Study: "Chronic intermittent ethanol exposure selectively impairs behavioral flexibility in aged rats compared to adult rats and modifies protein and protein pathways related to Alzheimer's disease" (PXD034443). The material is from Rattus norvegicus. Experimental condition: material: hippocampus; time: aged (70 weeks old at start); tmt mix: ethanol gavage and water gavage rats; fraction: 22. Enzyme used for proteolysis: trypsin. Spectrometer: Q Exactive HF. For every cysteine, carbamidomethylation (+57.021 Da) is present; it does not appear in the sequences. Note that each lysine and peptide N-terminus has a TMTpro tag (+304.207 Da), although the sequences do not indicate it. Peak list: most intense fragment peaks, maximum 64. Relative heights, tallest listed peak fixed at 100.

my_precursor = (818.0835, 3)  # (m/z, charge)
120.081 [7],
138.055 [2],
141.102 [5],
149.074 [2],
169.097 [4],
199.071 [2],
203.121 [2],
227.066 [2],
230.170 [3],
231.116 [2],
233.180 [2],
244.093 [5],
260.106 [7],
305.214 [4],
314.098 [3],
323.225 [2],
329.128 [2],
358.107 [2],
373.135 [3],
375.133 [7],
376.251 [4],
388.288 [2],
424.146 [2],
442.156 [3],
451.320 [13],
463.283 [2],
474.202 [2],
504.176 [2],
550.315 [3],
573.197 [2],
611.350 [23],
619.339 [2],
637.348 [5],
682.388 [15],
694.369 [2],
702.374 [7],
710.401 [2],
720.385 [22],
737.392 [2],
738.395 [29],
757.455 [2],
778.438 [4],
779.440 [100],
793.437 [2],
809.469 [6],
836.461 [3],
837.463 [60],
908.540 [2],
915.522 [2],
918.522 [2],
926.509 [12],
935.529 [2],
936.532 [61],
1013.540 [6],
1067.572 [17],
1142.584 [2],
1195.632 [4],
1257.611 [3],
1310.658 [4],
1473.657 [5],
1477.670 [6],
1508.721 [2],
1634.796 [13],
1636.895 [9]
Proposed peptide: ASSSTVVMQDESFPACK, 99%
Monoisotopic mass: 2451.2271 Da; Mass error: +0.6 ppm; Cleavages seen: 16 of 16; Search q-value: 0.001; Observed mass: 2451.229 Da; Termini: one end was not made by the enzyme; Order not shown by the fragments: none
Labelled peaks: y1+ 451.320, y2+ 611.350, y3+ 682.388, y4+ 779.440, y5+ 926.509, y6+ 1013.540, y7+ 1142.584, y8+ 1257.611, b1+ 376.251, b2+ 463.283, b3+ 550.315, b4+ 637.348, b5+ 738.395, b6+ 837.463, b7+ 936.532, b8+ 1067.572, b9+ 1195.632, b10+ 1310.658, b4-H2O+ 619.339, b5-H2O+ 720.385, b7-H2O+ 918.522, b12-H2O+ 1508.721, a5+ 710.401, a6+ 809.469, a7+ 908.540, PA-CO internal 141.102, PA internal 169.097, VM-CO internal 203.121, VM internal 231.116, QD internal 244.093, MQ internal 260.106, PAC internal 329.128, QDE internal 373.135, MQD internal 375.133, VMQD internal 474.202, MQDE internal 504.176, imm. F 120.081, intact tag 305.214